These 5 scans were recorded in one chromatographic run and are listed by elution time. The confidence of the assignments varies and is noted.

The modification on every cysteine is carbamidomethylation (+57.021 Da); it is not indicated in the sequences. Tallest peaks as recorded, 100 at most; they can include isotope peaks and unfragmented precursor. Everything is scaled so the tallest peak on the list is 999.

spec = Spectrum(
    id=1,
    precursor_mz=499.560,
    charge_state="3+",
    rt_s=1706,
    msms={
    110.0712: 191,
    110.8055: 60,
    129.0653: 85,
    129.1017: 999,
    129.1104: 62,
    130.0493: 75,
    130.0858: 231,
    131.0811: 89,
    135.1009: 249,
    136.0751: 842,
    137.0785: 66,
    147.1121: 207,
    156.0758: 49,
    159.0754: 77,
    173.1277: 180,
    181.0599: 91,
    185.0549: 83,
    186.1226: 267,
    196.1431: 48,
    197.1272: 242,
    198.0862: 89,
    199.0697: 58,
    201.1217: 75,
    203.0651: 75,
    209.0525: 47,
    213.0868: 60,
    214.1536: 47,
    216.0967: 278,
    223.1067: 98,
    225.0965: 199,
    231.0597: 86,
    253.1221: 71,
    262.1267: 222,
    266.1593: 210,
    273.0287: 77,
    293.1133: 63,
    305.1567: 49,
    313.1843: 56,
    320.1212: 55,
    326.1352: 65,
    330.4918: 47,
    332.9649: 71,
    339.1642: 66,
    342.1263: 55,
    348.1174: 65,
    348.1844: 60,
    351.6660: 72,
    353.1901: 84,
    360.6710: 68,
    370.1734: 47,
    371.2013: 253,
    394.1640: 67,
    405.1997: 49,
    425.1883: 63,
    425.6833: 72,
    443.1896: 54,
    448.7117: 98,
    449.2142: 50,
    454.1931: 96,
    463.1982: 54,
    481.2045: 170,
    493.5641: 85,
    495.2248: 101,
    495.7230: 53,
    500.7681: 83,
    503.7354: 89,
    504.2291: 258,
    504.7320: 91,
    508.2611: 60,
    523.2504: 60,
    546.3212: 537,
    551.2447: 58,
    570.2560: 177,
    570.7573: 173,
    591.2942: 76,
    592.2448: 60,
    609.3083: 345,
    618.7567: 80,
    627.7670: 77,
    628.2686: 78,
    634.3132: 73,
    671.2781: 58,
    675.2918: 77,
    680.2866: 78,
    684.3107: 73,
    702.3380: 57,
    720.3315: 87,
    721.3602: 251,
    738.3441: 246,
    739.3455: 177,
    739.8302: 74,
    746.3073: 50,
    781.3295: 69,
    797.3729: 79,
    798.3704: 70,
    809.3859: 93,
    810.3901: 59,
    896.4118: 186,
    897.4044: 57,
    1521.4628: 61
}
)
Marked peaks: 129.1017 is y1-H2O, 609.3083 is y5, 504.2291 is y9-NH3++, 371.2013 is y3, 738.3441 is y6, 130.0858 is y1-NH3, 266.1593 is y2-H2O, 147.1121 is y1, 110.0712 is H immonium, 896.4118 is y8, 570.2560 is y10++, 739.3455 is y6 M+1, 570.7573 is y10++ M+1, 448.7117 is y8++, 454.1931 is b4-H2O, 809.3859 is y7, 504.7320 is y9-NH3++ M+1, 503.7354 is y9-H2O++, 720.3315 is y6-H2O, 353.1901 is y3-H2O, 618.7567 is y11-H2O++, 628.2686 is y11++ M+1, 675.2918 is b12++, 627.7670 is y11++, 591.2942 is y5-H2O, 684.3107 is y12++, 360.6710 is y6-H2O++, 339.1642 is b3-H2O, 508.2611 is y4, 810.3901 is y7 M+1, 449.2142 is y8++ M+1, 405.1997 is y7++, 305.1567 is y5++, 214.1536 is a2
Suggested sequence: QLDDQSAETHSHK selected as M+1
Posterior probability: 0.90
Other candidates: none close
Taxon: Homo sapiens
Order not shown by the fragments: D4-Q5, S11-H12

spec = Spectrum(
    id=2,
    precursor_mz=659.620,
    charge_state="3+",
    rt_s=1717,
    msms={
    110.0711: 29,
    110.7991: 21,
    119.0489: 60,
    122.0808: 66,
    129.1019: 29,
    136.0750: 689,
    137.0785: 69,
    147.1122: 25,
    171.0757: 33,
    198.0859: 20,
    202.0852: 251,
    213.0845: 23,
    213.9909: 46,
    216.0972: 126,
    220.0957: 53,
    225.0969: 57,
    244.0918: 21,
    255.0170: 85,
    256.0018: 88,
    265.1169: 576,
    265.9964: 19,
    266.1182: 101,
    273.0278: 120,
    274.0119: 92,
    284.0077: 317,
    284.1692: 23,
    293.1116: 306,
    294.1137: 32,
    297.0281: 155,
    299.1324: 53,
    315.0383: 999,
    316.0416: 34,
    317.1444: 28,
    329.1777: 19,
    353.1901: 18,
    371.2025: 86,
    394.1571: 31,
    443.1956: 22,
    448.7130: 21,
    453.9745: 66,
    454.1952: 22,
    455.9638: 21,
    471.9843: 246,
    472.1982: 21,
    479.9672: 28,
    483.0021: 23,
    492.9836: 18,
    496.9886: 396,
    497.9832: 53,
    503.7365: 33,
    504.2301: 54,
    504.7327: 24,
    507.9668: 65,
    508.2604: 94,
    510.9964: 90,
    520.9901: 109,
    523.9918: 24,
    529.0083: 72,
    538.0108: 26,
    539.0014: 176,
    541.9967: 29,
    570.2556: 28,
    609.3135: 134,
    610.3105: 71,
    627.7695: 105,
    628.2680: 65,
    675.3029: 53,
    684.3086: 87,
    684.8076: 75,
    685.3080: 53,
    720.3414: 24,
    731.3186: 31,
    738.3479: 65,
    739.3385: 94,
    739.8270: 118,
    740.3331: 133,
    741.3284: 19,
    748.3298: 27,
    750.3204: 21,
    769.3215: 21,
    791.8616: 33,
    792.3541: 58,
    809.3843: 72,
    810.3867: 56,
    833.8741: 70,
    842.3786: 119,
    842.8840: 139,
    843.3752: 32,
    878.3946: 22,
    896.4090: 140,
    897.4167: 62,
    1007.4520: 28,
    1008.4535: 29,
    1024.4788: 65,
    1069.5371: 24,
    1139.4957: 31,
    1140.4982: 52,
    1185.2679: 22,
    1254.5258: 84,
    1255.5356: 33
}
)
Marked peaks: 136.0750 is Y immonium, 265.1169 is a2, 293.1116 is b2, 896.4090 is y8, 842.8840 is y15++ M+1, 609.3135 is y5, 740.3331 is y13-NH3++ M+1, 216.0972 is internal-SQ, 842.3786 is y15++, 739.8270 is y13-NH3++, 627.7695 is y11++, 266.1182 is a2 M+1, 739.3385 is y13-H2O++, 508.2604 is y4, 684.3086 is y12++, 371.2025 is y3, 1254.5258 is y11, 684.8076 is y12++ M+1, 809.3843 is y7, 833.8741 is y15-NH3++, 137.0785 is Y immonium M+1, 628.2680 is y11++ M+1, 738.3479 is y6, 1024.4788 is y9, 897.4167 is y8 M+1, 792.3541 is y7-NH3, 225.0969 is internal-HS, 810.3867 is y7 M+1, 504.2301 is y9-NH3++, 685.3080 is y12++ M+2, 299.1324 is internal-TSQ-H2O, 675.3029 is y12-H2O++, 1140.4982 is y10 M+1, 791.8616 is y14++, 1255.5356 is y11 M+1, 503.7365 is y9-H2O++, 294.1137 is b2 M+1, 394.1571 is b3, 1139.4957 is y10, 129.1019 is y1-H2O, 110.0711 is H immonium, 1008.4535 is y9-NH3 M+1, 317.1444 is internal-TSQ, 570.2556 is y10++, 1007.4520 is y9-NH3, 748.3298 is y13++, 147.1122 is y1, 720.3414 is y6-H2O, 504.7327 is y9-NH3++ M+1, 284.1692 is y2, 448.7130 is y8++, 244.0918 is internal-DQ, 472.1982 is internal-QLDD, 198.0859 is internal-SQ-H2O, 329.1777 is internal-SQL, 353.1901 is y3-H2O
Suggested sequence: YETSQLDDQSAETHSHK selected as M+1
Posterior probability: 0.75
Other candidates: YETSQ[Deamidated]LDDQSAETHSHK, 0.10
Taxon: Homo sapiens

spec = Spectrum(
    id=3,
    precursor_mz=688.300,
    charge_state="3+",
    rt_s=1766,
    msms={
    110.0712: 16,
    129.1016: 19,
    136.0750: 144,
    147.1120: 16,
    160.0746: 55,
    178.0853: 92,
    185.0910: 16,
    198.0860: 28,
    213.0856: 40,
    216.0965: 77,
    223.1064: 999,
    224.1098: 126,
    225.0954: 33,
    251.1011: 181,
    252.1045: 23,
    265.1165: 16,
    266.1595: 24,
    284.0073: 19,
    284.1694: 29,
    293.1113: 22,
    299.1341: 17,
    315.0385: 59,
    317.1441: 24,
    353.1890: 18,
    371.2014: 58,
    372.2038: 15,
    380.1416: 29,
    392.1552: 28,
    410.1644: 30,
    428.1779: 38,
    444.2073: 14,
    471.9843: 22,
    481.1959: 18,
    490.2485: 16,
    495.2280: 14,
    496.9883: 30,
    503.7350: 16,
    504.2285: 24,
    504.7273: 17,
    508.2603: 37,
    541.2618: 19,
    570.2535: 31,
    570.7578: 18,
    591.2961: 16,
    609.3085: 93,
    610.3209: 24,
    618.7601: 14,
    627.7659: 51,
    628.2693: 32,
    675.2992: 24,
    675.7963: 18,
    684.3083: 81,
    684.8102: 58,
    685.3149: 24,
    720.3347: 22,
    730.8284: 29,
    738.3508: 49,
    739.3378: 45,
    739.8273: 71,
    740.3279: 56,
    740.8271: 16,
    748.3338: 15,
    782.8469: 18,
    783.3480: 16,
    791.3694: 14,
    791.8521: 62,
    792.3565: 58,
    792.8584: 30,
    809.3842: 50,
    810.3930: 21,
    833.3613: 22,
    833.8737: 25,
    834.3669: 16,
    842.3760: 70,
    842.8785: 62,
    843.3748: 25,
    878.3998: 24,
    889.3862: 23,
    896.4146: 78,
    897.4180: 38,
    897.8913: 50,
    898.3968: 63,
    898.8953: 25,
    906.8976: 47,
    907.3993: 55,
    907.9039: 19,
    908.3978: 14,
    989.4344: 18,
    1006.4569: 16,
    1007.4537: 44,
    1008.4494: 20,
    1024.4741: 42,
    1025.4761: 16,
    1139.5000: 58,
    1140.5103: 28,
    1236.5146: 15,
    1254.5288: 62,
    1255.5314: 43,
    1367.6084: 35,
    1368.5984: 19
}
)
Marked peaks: 223.1064 is a2, 251.1011 is b2, 136.0750 is Y immonium, 224.1098 is a2 M+1, 609.3085 is y5, 684.3083 is y12++, 896.4146 is y8, 216.0965 is internal-SQ, 739.8273 is y13-NH3++, 842.3760 is y15++, 898.3968 is y16-H2O++ M+1, 1254.5288 is y11, 842.8785 is y15++ M+1, 791.8521 is y14++, 792.3565 is y14++ M+1, 371.2014 is y3, 684.8102 is y12++ M+1, 1139.5000 is y10, 740.3279 is y13-NH3++ M+1, 907.3993 is y16++ M+1, 627.7659 is y11++, 809.3842 is y7, 897.8913 is y16-H2O++, 738.3508 is y6, 906.8976 is y16++, 739.3378 is y13-H2O++, 1007.4537 is y9-NH3, 1255.5314 is y11 M+1, 1024.4741 is y9, 897.4180 is y8 M+1, 508.2603 is y4, 1367.6084 is y12, 225.0954 is internal-HS, 628.2693 is y11++ M+1, 570.2535 is y10++, 792.8584 is y14++ M+2, 284.1694 is y2, 380.1416 is b3, 1140.5103 is y10 M+1, 198.0860 is internal-SQ-H2O, 898.8953 is y16-H2O++ M+2, 843.3748 is y15++ M+2, 266.1595 is y2-H2O, 878.3998 is y8-H2O, 504.2285 is y9-NH3++, 675.2992 is y12-H2O++, 317.1441 is internal-TSQ, 685.3149 is y12++ M+2, 252.1045 is b2 M+1, 293.1113 is internal-YE, 720.3347 is y6-H2O, 810.3930 is y7 M+1, 1008.4494 is y9-NH3 M+1, 907.9039 is y16++ M+2, 129.1016 is y1-H2O, 570.7578 is y10++ M+1, 675.7963 is y12-H2O++ M+1, 782.8469 is y14-H2O++, 353.1890 is y3-H2O, 299.1341 is internal-TSQ-H2O, 504.7273 is y9-NH3++ M+1, 490.2485 is y4-H2O, 740.8271 is y13-NH3++ M+2, 591.2961 is y5-H2O, 1025.4761 is y9 M+1, 110.0712 is H immonium, 783.3480 is y14-H2O++ M+1, 1006.4569 is y9-H2O, 503.7350 is y9-H2O++, 147.1120 is y1, 265.1165 is internal-YE-CO, 372.2038 is y3 M+1, 748.3338 is y13++, 618.7601 is y11-H2O++, 908.3978 is y16++ M+3, 791.3694 is y7-H2O, 444.2073 is internal-SQLD
Suggested sequence: SYETSQLDDQSAETHSHK
Posterior probability: 0.99
Other candidates: none close
Taxon: Homo sapiens
Order not shown by the fragments: S1-Y2

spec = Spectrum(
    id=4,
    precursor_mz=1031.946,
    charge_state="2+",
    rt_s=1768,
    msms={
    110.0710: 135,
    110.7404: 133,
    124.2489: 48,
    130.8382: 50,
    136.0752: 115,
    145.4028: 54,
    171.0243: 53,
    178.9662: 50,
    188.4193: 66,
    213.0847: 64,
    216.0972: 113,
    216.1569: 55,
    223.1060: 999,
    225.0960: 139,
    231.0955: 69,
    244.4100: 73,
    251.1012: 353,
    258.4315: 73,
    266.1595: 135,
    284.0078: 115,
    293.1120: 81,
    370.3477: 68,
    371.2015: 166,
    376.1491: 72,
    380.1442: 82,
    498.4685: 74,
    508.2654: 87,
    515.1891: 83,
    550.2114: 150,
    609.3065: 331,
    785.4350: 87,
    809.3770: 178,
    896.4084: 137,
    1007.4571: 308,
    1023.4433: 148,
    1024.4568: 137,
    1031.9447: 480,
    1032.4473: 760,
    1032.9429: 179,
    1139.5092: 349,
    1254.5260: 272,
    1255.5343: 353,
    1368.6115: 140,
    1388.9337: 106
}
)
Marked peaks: 223.1060 is a2, 1032.4473 is prec++ M+1, 1031.9447 is prec++, 251.1012 is b2, 1255.5343 is b11 M+1, 1139.5092 is y10, 609.3065 is y5, 1007.4571 is y9-NH3, 1254.5260 is b11, 1032.9429 is prec++ M+2, 809.3770 is b7, 371.2015 is y3, 550.2114 is b5-H2O, 1023.4433 is prec-NH3++, 225.0960 is internal-HS, 896.4084 is y8, 110.0710 is H immonium, 266.1595 is y2-H2O, 136.0752 is Y immonium, 216.0972 is internal-SQ, 508.2654 is y4, 380.1442 is b3, 293.1120 is internal-YE, 231.0955 is internal-ET, 213.0847 is internal-ET-H2O
Suggested sequence: SYETSQLDDQSAETHSHK
Posterior probability: 0.99
Other candidates: none close
Taxon: Homo sapiens
Order not shown by the fragments: S1-Y2, T4-L7, D9-Q10, A12-E13, S16-K18

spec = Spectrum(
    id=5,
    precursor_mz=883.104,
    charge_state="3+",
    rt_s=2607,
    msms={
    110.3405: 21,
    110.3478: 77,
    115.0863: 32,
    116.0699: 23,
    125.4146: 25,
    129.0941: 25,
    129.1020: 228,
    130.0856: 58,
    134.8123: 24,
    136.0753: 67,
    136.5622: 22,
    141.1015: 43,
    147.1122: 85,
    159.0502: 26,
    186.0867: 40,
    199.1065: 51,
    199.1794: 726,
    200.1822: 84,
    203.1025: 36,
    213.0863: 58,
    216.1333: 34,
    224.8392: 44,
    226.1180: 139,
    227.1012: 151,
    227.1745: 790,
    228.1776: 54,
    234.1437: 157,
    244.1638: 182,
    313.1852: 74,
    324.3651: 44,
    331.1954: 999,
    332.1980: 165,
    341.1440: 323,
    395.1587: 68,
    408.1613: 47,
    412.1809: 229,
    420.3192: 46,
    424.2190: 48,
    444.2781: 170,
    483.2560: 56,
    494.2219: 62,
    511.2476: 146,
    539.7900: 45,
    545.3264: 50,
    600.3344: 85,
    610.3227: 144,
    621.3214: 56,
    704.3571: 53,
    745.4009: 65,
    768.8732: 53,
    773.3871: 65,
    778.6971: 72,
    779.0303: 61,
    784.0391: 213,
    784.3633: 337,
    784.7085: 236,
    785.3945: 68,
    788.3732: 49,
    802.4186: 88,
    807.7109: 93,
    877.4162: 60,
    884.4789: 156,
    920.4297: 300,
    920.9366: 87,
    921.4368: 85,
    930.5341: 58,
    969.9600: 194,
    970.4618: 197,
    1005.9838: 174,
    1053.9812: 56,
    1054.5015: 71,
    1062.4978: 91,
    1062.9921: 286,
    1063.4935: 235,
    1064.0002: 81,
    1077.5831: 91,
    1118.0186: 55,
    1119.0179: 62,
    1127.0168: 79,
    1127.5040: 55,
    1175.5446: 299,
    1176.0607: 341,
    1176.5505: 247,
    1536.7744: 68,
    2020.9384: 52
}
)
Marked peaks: 331.1954 is y3, 227.1745 is b2, 199.1794 is a2, 341.1440 is internal-PQN[Deamidated], 920.4297 is y16++, 1175.5446 is y21++, 1062.9921 is y19++, 1063.4935 is y19++ M+1, 412.1809 is internal-APQN[Deamidated], 129.1020 is y1-H2O, 784.0391 is y21+++, 970.4618 is y17++ M+1, 969.9600 is y17++, 444.2781 is y4, 332.1980 is y3 M+1, 234.1437 is y2, 511.2476 is internal-PQN[Deamidated]AV, 226.1180 is internal-PQ, 807.7109 is y22+++, 1077.5831 is y9, 802.4186 is y7, 920.9366 is y16++ M+1, 921.4368 is y16++ M+2, 147.1122 is y1, 200.1822 is a2 M+1, 1064.0002 is y19++ M+2, 1127.0168 is y20++, 313.1852 is y3-H2O, 785.3945 is y7-NH3, 877.4162 is prec-NH3+++, 930.5341 is y8, 130.0856 is y1-NH3, 621.3214 is b6-NH3, 1053.9812 is y19-H2O++, 1118.0186 is y20-H2O++, 228.1776 is b2 M+1, 768.8732 is y13++, 704.3571 is y12++, 545.3264 is y5, 216.1333 is y2-H2O
Suggested sequence: LLAPQN[Deamidated]AVSSEETNDFKQETLPSK
Posterior probability: 0.65
Other candidates: LLAPQ[Deamidated]NAVSSEETNDFKQETLPSK, 0.35
Taxon: Homo sapiens

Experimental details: Sample origin: Homo sapiens. Method used for fragmentation: HCD.